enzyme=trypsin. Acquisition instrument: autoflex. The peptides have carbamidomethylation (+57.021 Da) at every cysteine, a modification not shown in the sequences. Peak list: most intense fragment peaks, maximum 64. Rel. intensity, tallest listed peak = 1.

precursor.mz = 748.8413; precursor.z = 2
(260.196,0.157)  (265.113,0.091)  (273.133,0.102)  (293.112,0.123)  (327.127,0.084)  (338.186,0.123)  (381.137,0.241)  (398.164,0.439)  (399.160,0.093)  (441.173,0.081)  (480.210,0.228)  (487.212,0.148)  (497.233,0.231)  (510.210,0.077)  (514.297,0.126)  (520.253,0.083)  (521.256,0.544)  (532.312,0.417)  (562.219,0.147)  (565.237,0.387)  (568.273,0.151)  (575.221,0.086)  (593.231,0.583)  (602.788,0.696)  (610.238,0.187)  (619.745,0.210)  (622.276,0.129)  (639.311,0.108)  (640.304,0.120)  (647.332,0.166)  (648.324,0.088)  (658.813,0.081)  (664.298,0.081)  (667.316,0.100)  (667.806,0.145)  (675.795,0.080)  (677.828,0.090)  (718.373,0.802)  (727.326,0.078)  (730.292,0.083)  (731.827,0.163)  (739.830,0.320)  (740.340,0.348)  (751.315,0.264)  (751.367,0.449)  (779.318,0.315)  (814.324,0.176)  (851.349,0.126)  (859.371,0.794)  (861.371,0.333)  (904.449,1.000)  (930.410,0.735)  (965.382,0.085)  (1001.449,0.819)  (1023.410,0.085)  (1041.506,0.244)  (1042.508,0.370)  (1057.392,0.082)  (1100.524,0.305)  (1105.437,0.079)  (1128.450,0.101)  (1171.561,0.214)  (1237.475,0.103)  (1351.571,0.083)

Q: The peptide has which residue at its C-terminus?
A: Lysine (K)

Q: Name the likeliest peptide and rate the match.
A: YEYHWADGTNIK
Estimated confidence: very strong

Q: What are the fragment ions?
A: 260.196: y2+; 265.113: a2+; 293.112: b2+; 510.210: int(HWAD); 514.297: y5-H2O+; 521.256: y9++; 532.312: y5+; 562.219: b9++; 565.237: a4+; 575.221: b4-H2O+; 593.231: b4+; 602.788: y10++; 610.238: b10-H2O++; 647.332: y6+; 667.316: y11++; 675.795: b11++; 718.373: y7+; 739.830: parent-H2O++; 740.340: parent-NH3++; 751.315: a5+; 779.318: b5+; 904.449: y8+; 965.382: b7+; 1041.506: y9+; 1105.437: b9-H2O+; 1237.475: b10+
Probably mixed in: NPDAVAAPYCYTR (2+), giving 327.127: b3+; 398.164: b4+; 497.233: b5+; 568.273: b6+; 639.311: b7+; 859.371: y6+; 930.410: y7+; 1001.449: y8+